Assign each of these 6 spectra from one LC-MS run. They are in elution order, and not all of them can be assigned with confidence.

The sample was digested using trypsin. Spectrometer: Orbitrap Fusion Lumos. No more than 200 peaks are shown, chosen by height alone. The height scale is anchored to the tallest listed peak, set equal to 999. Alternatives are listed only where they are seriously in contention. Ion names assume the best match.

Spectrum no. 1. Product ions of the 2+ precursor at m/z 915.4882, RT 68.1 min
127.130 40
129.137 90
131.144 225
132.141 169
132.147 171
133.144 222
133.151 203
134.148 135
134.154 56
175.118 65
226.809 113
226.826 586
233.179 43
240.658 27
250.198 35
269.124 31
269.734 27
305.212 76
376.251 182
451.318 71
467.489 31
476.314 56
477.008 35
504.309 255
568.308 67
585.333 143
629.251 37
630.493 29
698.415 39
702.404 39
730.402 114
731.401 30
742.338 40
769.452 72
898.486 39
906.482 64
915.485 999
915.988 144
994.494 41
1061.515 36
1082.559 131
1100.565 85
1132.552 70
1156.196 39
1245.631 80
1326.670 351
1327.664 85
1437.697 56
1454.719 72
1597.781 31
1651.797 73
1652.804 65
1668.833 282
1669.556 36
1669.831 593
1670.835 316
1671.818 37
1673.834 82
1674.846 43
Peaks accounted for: y1 +R = 175.118, y5 = 585.333, y6 +L = 698.415, y7 +A = 769.452, y8 +E = 898.486, y9 +W(+15.99) = 1100.565, y11 +PE = 1326.670, y12 +Q = 1454.719, b1 +(+304.21)-A = 376.251, b2 +Q = 504.309, b4 +PE = 730.402, b6 +W(+15.99)E = 1061.515, b7 +A = 1132.552, b8 +L = 1245.631, y5-NH3 = 568.308, y9-H2O = 1082.559, y12-NH3 = 1437.697, a2 = 476.314, a4 = 702.404, p-H2O++ = 906.482, p++ = 915.485, int PEW(+15.99)EA = 629.251, int PEW(+15.99)EAL = 742.338, intact tag = 305.212, tag reporter = 127.130, tag reporter = 129.137, tag reporter = 131.144, tag reporter = 132.141, tag reporter = 132.147, tag reporter = 133.144, tag reporter = 133.151, tag reporter = 134.148, tag reporter = 134.154, b4 isotope = 731.401, p++ isotope = 915.988, y11 isotope = 1327.664
Putative IDs: {"(+304.21)-AQPEW(+15.99)EALPAIER": "moderate"}
Measured neutral mass: 1828.962 Da

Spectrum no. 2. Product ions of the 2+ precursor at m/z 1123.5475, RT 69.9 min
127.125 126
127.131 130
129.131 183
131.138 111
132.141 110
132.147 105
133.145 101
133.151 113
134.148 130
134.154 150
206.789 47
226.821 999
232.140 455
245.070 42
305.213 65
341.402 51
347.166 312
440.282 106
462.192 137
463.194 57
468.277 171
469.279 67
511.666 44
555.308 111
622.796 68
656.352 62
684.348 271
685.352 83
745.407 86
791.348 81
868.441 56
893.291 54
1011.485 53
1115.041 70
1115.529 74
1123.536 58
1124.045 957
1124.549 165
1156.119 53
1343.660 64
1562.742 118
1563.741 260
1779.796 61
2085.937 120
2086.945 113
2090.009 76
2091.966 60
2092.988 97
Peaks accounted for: y2 +GR = 232.140, y3 +N(+0.98) = 347.166, y4 +D = 462.192, y7 +ITD = 791.348, y14 = 1562.742, b1 +(+304.21)-Y = 468.277, b2 +S = 555.308, b3 +E = 684.348, b5 +PS = 868.441, a1 = 440.282, a3 = 656.352, p-NH3++ = 1115.041, int SFNN = 463.194, intact tag = 305.213, tag reporter = 127.125, tag reporter = 127.131, tag reporter = 129.131, tag reporter = 131.138, tag reporter = 132.141, tag reporter = 132.147, tag reporter = 133.145, tag reporter = 133.151, tag reporter = 134.148, tag reporter = 134.154, b1 isotope = 469.279, b3 isotope = 685.352
Putative IDs: {"(+304.21)-YSEPSFNNVIITDDN(+0.98)GR": "very high"}
Intensity explained: 49%; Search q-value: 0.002; Measured neutral mass: 2245.080 Da

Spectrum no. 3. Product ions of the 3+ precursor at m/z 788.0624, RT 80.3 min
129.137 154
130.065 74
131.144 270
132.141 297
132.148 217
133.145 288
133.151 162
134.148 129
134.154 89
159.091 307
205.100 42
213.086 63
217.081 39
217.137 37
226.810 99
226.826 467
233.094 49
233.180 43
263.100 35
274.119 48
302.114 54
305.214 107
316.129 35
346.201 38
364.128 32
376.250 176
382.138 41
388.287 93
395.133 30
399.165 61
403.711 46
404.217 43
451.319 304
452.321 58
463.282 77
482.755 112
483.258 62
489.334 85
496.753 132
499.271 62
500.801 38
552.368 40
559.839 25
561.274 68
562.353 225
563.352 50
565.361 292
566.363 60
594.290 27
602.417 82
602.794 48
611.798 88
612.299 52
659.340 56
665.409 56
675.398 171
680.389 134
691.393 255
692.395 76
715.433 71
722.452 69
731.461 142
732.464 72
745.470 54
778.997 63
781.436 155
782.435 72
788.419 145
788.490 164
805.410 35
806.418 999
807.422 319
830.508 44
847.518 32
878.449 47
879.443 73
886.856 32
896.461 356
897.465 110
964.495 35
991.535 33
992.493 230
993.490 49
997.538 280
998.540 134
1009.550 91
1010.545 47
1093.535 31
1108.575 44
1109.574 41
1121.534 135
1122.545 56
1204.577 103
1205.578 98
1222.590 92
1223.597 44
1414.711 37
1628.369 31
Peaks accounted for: y1 +K(+304.21) = 451.319, y2 +N = 565.361, y3 +N(+0.98) = 680.389, y4 +T = 781.436, y5 +D = 896.461, y6 +I = 1009.550, b1 +(+304.21)-A = 376.250, b2 +S = 463.282, b3 +V = 562.353, b4 +E = 691.393, b5 +D = 806.418, b6 +W = 992.493, b7 +E = 1121.534, b8 +T = 1222.590, y5-H2O = 878.449, y5-NH3 = 879.443, y6-H2O = 991.535, b8-H2O = 1204.577, int TM-CO = 205.100, int DT = 217.081, int TM = 233.094, int DW-CO = 274.119, int DW = 302.114, int WE = 316.129, immonium W = 159.091, intact tag = 305.214, tag reporter = 129.137, tag reporter = 131.144, tag reporter = 132.141, tag reporter = 132.148, tag reporter = 133.145, tag reporter = 133.151, tag reporter = 134.148, tag reporter = 134.154, y1 isotope = 452.321, b3 isotope = 563.352, y2 isotope = 566.363, b4 isotope = 692.395, y4 isotope = 782.435, b5 isotope = 807.422, y5 isotope = 897.465, b6 isotope = 993.490, y6 isotope = 1010.545, b7 isotope = 1122.545, b8-H2O isotope = 1205.578, b8 isotope = 1223.597
Putative IDs: {"(+304.21)-ASVEDWETMIDTN(+0.98)NK(+304.21)": "very high"}
Intensity explained: 64%; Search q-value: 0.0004; Measured neutral mass: 2361.165 Da

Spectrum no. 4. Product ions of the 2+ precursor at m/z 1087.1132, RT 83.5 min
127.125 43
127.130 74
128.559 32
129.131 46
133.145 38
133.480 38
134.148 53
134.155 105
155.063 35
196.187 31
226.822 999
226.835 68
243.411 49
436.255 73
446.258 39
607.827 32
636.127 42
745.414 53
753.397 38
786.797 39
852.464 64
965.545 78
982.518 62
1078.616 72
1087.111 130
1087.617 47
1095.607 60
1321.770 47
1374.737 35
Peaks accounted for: y6 = 982.518, y7 +I = 1095.607, y9 +LI = 1321.770, b1 +(+304.21)-M = 436.255, b4 +GPY = 753.397, b5 +V = 852.464, b6 +L = 965.545, b7 +I = 1078.616, p++ = 1087.111, tag reporter = 127.125, tag reporter = 127.130, tag reporter = 129.131, tag reporter = 133.145, tag reporter = 134.148, tag reporter = 134.155, p++ isotope = 1087.617
Putative IDs: {"(+304.21)-MGPYVLIISDNNTK(+304.21)": "moderate", "(+304.21)-M(+15.99)GPFVLIISDNNTK(+304.21)": "very low"}
Measured neutral mass: 2172.212 Da

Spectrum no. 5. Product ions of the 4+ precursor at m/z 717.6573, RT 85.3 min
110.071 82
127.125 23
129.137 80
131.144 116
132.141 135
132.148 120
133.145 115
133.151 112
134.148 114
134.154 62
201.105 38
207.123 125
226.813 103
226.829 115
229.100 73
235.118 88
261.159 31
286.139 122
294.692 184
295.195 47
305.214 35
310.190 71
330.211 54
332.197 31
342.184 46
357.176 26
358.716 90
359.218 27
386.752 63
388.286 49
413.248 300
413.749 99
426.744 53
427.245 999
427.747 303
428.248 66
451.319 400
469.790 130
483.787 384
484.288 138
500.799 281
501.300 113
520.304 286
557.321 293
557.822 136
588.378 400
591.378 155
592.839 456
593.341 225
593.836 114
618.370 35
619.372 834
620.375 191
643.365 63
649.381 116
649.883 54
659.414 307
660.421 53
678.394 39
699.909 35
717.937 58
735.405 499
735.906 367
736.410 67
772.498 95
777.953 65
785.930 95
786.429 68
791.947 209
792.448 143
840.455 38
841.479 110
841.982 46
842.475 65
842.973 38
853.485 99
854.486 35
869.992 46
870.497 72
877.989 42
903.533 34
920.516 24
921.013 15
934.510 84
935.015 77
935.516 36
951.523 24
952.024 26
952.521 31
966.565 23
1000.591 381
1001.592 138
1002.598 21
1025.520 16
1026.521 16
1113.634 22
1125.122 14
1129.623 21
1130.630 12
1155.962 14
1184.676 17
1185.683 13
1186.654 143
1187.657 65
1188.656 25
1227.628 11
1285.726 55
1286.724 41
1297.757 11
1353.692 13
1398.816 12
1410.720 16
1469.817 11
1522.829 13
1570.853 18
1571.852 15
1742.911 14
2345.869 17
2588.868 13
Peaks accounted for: y1 +K(+304.21) = 451.319, y2 +H = 588.378, y2++ = 294.692, y3 +A = 659.414, y3++ = 330.211, y4 +L = 772.498, y4++ = 386.752, y5 +M = 903.533, y6 +P = 1000.591, y6++ = 500.799, y7 +Q(+0.98) = 1129.623, y8 +G = 1186.654, y9 +V = 1285.726, y9++ = 643.365, y10 +I = 1398.816, y10++ = 699.909, y12 +GD = 1570.853, y12++ = 785.930, y14++ +AI = 877.989, y15++ +F = 951.523, y18++ +PHI = 1125.122, b2 +(+304.21)-TN = 520.304, b3 +V = 619.372, b5 +PH = 853.485, b5++ = 427.245, b6 +I = 966.565, b6++ = 483.787, b7 +F = 1113.634, b7++ = 557.321, b8 +A = 1184.676, b8++ = 592.839, b9 +I = 1297.757, b9++ = 649.381, b11++ +GD = 735.405, b12++ +I = 791.947, b13++ +V = 841.479, b14++ +G = 869.992, b15++ +Q(+0.98) = 934.510, a3 = 591.378, int PM-CO = 201.105, int PH-CO = 207.123, int PM = 229.100, int PH = 235.118, int IF = 261.159, int IGD = 286.139, int IFA = 332.197, int PML = 342.184, int AIGD = 357.176, immonium H = 110.071, intact tag = 305.214, tag reporter = 127.125, tag reporter = 129.137, tag reporter = 131.144, tag reporter = 132.141, tag reporter = 132.148, tag reporter = 133.145, tag reporter = 133.151, tag reporter = 134.148, tag reporter = 134.154, y2++ isotope = 295.195, b5++ isotope = 427.747, b5++ 2nd isotope = 428.248, b6++ isotope = 484.288, y6++ isotope = 501.300, b7++ isotope = 557.822, b8++ isotope = 593.341, b3 isotope = 620.375, b9++ isotope = 649.883, y3 isotope = 660.421, b11++ isotope = 735.906, b11++ 2nd isotope = 736.410, y12++ isotope = 786.429, b12++ isotope = 792.448, b13++ isotope = 841.982, b5 isotope = 854.486, b14++ isotope = 870.497, b15++ isotope = 935.015, b15++ 2nd isotope = 935.516, y15++ isotope = 952.024, y15++ 2nd isotope = 952.521, y6 isotope = 1001.592, y6 2nd isotope = 1002.598, y7 isotope = 1130.630, b8 isotope = 1185.683, y8 isotope = 1187.657, y8 2nd isotope = 1188.656, y9 isotope = 1286.724, y12 isotope = 1571.852
Putative IDs: {"(+304.21)-TNVPHIFAIGDIVGQ(+0.98)PMLAHK(+304.21)": "very high"}
Intensity explained: 87%; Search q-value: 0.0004; Measured neutral mass: 2866.600 Da

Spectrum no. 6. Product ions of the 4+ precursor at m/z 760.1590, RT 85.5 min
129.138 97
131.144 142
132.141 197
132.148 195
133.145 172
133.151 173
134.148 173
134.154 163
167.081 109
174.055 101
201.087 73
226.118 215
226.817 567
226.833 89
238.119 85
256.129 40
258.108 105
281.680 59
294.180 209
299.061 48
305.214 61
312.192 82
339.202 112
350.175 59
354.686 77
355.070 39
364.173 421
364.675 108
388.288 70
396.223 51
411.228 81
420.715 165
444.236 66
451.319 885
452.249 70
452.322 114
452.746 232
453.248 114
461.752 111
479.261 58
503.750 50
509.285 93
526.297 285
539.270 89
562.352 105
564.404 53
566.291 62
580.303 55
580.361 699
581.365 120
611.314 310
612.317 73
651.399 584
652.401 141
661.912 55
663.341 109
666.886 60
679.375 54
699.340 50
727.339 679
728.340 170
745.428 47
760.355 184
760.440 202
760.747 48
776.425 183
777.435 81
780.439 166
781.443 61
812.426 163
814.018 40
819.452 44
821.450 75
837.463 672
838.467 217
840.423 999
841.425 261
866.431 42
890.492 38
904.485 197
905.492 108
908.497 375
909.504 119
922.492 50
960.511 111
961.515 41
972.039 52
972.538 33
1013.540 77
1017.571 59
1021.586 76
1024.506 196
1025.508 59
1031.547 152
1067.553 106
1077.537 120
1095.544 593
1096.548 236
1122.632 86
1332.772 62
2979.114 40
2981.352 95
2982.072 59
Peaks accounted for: y1 +K(+304.21) = 451.319, y2 +E = 580.361, y3 +A = 651.399, y4 +E = 780.439, y5 +G = 837.463, y6 +A = 908.497, y7 +I = 1021.586, y8 +T = 1122.632, y10 +PL = 1332.772, y10++ = 666.886, y16++ = 972.039, b1 +(+304.21)-M(+15.99) = 452.249, b3 +GW(+31.99) = 727.339, b4 +L = 840.423, b6 +PS = 1024.506, b7 +A = 1095.544, y2-H2O = 562.352, y2-H2O++ = 281.680, y5-H2O = 819.452, y6-H2O = 890.492, b3-CH4SO = 663.341, b4-CH4SO = 776.425, b6-CH4SO = 960.511, b7-CH4SO = 1031.547, b7-H2O = 1077.537, a3 = 699.340, a4 = 812.426, a7 = 1067.553, int EA = 201.087, int PQ = 226.118, int PSA-H2O = 238.119, int PSA = 256.129, int AGE = 258.108, int PLT-H2O = 294.180, int PLT = 312.192, int PQL = 339.202, int PQLG = 396.223, int PQLGTN = 611.314, intact tag = 305.214, tag reporter = 129.138, tag reporter = 131.144, tag reporter = 132.141, tag reporter = 132.148, tag reporter = 133.145, tag reporter = 133.151, tag reporter = 134.148, tag reporter = 134.154, y1 isotope = 452.322, y2 isotope = 581.365, int PQLGTN isotope = 612.317, y3 isotope = 652.401, b3 isotope = 728.340, b4-CH4SO isotope = 777.435, y4 isotope = 781.443, y5 isotope = 838.467, b4 isotope = 841.425, y6 isotope = 909.504, b6-CH4SO isotope = 961.515, y16++ isotope = 972.538, b6 isotope = 1025.508, b7 isotope = 1096.548
Putative IDs: {"(+304.21)-M(+15.99)GW(+31.99)LPSAPQLGTNPLTIAGEAEK(+304.21)": "high"}
Intensity explained: 72%; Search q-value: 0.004; Measured neutral mass: 3036.607 Da